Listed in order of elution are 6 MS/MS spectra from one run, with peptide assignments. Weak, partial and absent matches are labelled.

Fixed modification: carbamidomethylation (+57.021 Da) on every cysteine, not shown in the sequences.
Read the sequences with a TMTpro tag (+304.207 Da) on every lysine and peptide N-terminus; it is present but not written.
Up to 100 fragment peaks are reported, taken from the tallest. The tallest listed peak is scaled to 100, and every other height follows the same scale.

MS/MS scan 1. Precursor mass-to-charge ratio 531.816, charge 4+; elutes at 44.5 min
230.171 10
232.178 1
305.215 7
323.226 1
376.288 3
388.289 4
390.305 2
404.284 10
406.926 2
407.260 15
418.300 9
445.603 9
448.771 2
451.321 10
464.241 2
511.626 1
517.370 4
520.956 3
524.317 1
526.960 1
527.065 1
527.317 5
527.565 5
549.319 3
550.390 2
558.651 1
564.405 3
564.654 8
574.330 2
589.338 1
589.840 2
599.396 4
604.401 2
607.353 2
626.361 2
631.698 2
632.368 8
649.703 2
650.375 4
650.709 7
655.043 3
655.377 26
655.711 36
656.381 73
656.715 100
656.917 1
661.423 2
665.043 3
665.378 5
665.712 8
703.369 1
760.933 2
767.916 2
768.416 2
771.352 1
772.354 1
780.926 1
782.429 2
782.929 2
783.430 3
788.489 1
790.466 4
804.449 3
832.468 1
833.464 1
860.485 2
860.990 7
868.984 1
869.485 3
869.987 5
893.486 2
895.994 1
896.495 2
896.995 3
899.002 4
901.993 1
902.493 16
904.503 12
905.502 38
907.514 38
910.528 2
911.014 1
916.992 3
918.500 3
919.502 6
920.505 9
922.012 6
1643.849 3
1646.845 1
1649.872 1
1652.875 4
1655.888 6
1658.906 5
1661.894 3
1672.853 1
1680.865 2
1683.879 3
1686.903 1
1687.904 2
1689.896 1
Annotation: none
Likeliest peptide: no reliable match
Observed mass: 2123.235 Da

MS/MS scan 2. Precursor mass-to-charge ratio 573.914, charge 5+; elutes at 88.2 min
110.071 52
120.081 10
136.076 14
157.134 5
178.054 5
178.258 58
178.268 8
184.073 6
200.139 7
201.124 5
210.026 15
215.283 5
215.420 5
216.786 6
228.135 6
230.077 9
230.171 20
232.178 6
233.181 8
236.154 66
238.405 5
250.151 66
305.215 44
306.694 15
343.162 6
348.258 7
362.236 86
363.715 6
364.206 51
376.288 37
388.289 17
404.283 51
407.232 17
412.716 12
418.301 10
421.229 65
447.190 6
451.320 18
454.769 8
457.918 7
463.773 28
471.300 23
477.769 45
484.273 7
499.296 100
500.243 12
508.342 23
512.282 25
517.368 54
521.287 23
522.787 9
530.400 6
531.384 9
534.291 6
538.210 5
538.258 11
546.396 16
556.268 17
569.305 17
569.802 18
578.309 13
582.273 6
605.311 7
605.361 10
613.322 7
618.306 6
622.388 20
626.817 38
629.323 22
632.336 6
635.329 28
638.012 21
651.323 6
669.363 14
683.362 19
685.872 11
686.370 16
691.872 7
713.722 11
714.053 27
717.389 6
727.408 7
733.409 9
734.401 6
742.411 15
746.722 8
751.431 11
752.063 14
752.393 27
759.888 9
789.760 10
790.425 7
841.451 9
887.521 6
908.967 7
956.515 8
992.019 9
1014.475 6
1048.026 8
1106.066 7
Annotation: 451.320 y1 +K; 508.342 y2 +G; 622.388 y3 +N; 629.323 y9 2+; 685.872 y10 2+ +I; 742.411 y11 2+ +L; 956.515 y15 2+; 362.236 b1 +G; 499.296 b2 +H; 250.151 b2 2+; 306.694 b3 2+ +L; 727.408 b4 +D; 364.206 b4 2+; 841.451 b5 +N; 421.229 b5 2+; 477.769 b6 2+ +I; 521.287 b7 2+ +S; 578.309 b8 2+ +N; 635.329 b9 2+ +N; 691.872 b10 2+ +L; 605.361 y3-NH3; 500.243 y6-NH3 2+; 733.409 y11-H2O 2+; 412.716 b5-NH3 2+; 512.282 b7-H2O 2+; 569.305 b8-H2O 2+; 626.817 b9-NH3 2+; 683.362 b10-NH3 2+; 471.300 a2; 200.139 int(NI-CO); 201.124 int(IS); 228.135 int(NI); 230.077 int(DN); 343.162 int(LDN); 110.071 imm(H); 305.215 whole tag; 569.802 b8-H2O 2+ isotope; 686.370 y10 2+ isotope
Likeliest peptide: GHLDNISNNLLIGAINIENGK with a calcium ion in place of two protons (+37.947 Da) (unlocalised)
Estimated confidence: strong, 90%
Protein's organism: Mus musculus
Observed mass: 2864.534 Da

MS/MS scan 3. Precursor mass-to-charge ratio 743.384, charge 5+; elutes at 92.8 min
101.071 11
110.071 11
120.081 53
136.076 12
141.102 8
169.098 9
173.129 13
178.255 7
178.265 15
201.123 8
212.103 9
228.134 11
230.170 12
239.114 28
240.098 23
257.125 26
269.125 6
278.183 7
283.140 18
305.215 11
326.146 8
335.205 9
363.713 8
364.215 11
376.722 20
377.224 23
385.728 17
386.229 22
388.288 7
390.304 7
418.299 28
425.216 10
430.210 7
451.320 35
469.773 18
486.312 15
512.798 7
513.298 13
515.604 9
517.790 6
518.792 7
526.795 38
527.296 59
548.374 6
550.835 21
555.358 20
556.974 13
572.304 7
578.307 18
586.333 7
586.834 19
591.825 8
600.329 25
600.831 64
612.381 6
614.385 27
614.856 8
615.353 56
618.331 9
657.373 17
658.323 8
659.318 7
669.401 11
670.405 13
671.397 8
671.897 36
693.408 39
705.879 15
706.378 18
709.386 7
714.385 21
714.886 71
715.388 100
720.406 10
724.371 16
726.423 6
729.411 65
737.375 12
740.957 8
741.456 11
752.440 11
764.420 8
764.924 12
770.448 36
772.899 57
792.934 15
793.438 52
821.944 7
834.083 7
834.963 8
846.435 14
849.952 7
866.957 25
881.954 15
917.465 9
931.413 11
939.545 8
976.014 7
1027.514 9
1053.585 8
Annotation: 451.320 y1 +K; 614.385 y2 +Y; 729.411 y3 +D; 724.371 y10 2+; 772.899 y11 2+ +P; 846.435 y12 2+ +F; 881.954 y13 2+ +A; 917.465 y14 2+ +A; 486.312 b3 2+ +FSK; 550.835 b4 2+ +E; 615.353 b5 2+ +E; 671.897 b6 2+ +I; 793.438 b8 2+ +DQ; 866.957 b9 2+ +M(ox); 976.014 b11 2+ +FA; 469.773 y5-H2O 2+; 720.406 b7-H2O 2+; 101.071 imm(Q); 120.081 imm(F); 136.076 imm(Y); 305.215 whole tag
Likeliest peptide: FSKEEIDQM(ox)FAAFPPDVTGNLDYK plus a sodium ion in place of a proton (+21.982 Da), site not determined
Estimated confidence: strong, 90%
Protein's organism: Mus musculus
Observed mass: 3711.884 Da

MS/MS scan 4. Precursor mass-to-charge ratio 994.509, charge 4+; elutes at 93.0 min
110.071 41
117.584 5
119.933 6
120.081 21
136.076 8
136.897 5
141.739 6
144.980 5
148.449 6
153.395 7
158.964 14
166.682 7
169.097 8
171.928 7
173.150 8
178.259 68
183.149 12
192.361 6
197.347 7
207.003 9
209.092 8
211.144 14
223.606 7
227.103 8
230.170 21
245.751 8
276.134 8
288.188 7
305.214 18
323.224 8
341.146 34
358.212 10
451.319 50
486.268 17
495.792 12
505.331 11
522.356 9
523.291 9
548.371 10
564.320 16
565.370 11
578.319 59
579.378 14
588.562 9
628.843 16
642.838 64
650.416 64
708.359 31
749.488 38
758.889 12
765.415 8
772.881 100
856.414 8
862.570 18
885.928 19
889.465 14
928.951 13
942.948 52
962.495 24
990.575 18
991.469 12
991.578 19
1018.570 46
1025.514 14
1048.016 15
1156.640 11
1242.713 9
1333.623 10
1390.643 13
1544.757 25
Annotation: 451.319 y1 +K; 579.378 y2 +Q; 650.416 y3 +A; 749.488 y4 +V; 862.570 y5 +L; 565.370 b2 +FI; 1018.570 b6; 578.319 b7 2+ +H; 642.838 b8 2+ +E; 708.359 b9 2+ +M; 1544.757 b10 +E; 772.881 b10 2+; 885.928 b12 2+ +PE; 942.948 b13 2+ +N; 991.469 b14 2+ +P; 1048.016 b15 2+ +L; 990.575 a6; 183.149 int(PL-CO); 209.092 int(EP-H2O); 211.144 int(PL); 227.103 int(EP); 276.134 int(FQ); 341.146 int(PEN); 358.212 int(PLF); 486.268 int(PLFQ); 110.071 imm(H); 120.081 imm(F); 305.214 whole tag; 991.578 a6 isotope
Likeliest peptide: FILD(-h2o)GWHEMEPENPLFQPSPSM(ox)NNLVAQK
Estimated confidence: moderate, 75%
Alternative assignments: FILD(-h2o)GWHEMEPENPLFQP(ox)SPSMNNLVAQK, very weak, 5%; FILD(-h2o)GWHEMEPENPLFQPSP(ox)SMNNLVAQK, very weak, 5%
The peaks do not settle the modification site.
Protein's organism: Mus musculus
Observed mass: 3974.007 Da

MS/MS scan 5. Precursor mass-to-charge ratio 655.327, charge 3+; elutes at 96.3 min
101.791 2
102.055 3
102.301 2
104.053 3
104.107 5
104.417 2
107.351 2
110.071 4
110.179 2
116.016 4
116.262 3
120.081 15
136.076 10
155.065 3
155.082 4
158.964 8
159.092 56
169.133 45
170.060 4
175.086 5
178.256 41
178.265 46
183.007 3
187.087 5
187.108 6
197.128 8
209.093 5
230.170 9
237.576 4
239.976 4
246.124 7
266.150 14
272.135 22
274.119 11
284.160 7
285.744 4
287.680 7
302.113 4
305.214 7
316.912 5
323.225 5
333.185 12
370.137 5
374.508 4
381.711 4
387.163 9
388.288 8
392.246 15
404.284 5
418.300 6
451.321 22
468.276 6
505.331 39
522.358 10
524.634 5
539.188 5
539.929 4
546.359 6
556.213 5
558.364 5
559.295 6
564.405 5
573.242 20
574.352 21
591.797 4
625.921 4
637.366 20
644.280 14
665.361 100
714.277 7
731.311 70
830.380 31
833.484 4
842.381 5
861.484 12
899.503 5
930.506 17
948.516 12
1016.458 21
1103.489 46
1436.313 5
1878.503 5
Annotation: 272.135 y2 +D(-h2o)R; 387.163 y3 +D; 573.242 y4 +W; 644.280 y5 +A; 731.311 y6 +S; 830.380 y7 +V; 1016.458 y8 +W; 1103.489 y9 +S; 392.246 b1 +S; 505.331 b2 +L; 665.361 b3 +C; 861.484 b5 +PV; 948.516 b6 +S; 370.137 y3-NH3; 556.213 y4-NH3; 930.506 b6-H2O; 637.366 a3; 833.484 a5; 169.133 int(PV-CO); 187.108 int(VS); 197.128 int(PV); 246.124 int(SW-CO); 266.150 int(PVS-H2O); 274.119 int(SW); 284.160 int(PVS); 302.113 int(WD); 159.092 imm(W); 305.214 whole tag
Likeliest peptide: SLCPVSWVSAWDD(-h2o)R
Estimated confidence: strong, 85%
Mods: dehydration on D13
Protein's organism: Mus musculus
Observed mass: 1962.959 Da

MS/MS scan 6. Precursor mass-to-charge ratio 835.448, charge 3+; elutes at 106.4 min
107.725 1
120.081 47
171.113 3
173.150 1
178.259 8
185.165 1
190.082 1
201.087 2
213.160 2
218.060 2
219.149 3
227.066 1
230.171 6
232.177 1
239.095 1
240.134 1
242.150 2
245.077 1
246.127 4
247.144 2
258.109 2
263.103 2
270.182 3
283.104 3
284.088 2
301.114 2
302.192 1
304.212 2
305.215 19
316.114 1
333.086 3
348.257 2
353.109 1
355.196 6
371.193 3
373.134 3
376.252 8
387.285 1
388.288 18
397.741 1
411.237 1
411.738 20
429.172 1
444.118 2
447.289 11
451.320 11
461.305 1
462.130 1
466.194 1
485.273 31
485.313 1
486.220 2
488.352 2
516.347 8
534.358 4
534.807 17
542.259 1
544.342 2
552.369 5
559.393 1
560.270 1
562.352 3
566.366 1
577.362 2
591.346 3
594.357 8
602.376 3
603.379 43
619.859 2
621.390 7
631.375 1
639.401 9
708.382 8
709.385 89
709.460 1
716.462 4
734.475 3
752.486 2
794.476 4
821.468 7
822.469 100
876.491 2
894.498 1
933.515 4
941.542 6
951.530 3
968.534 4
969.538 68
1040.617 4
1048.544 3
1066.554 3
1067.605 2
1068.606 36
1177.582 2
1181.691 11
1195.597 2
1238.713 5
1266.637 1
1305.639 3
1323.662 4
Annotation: 451.320 y1 +K; 534.358 y2 +T(-h2o); 621.390 y3 +S; 734.475 y4 +I; 894.498 y5 +C; 951.530 y6 +G; 1066.554 y7 +D; 1195.597 y8 +E; 1266.637 y9 +A; 1323.662 y10 +G; 376.252 b1 +A; 447.289 b2 +A; 594.357 b3 +F; 709.385 b4 +D; 822.469 b5 +I; 969.538 b6 +F; 1068.606 b7 +V; 1181.691 b8 +L; 1238.713 b9 +G; 516.347 y2-H2O; 603.379 y3-H2O; 302.192 y3-H2O 2+; 716.462 y4-H2O; 876.491 y5-H2O; 933.515 y6-H2O; 1048.544 y7-H2O; 1177.582 y8-H2O; 1305.639 y10-H2O; 348.257 a1; 566.366 a3; 794.476 a5; 941.542 a6; 1040.617 a7; 171.113 int(LG); 185.165 int(VL-CO); 201.087 int(AE); 213.160 int(VL); 218.060 int(GC); 219.149 int(FV-CO); 227.066 int(ED-H2O); 242.150 int(LGA); 245.077 int(ED); 247.144 int(FV); 258.109 int(GAE); 263.103 int(FD); 270.182 int(VLG); 316.114 int(AED); 333.086 int(DGC); 371.193 int(LGAE); 373.134 int(GAED); 462.130 int(EDGC); 120.081 imm(F); 305.215 whole tag
Likeliest peptide: AAFDIFVLGAEDGCIST(-h2o)K
Estimated confidence: weak, 40%
Alternative assignments: AAFDIFVLGAEDGCIS(-h2o)TK, very weak, 35%
The peaks do not settle the modification site.
Observed mass: 2503.322 Da

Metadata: Taxon: Mus musculus. Sample details: material: heart. The protease used was trypsin. Measured on Orbitrap Fusion Lumos (HCD).